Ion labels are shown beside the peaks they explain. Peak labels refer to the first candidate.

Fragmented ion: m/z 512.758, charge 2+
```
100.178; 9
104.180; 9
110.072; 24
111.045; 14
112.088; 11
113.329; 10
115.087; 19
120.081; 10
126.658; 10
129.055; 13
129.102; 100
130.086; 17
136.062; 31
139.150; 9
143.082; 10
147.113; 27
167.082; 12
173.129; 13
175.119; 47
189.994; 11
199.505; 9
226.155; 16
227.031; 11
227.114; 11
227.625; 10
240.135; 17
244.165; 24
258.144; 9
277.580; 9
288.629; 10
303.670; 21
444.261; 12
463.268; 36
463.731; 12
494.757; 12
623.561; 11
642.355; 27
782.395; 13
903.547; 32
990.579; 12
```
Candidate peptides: not identified
Neutral mass: 1023.501 Da

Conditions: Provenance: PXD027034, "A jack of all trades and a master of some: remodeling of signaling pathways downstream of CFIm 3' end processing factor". The biological material was derived from Homo sapiens. Experimental condition: material: cultured cells (cell line). Instrument = Q Exactive HF.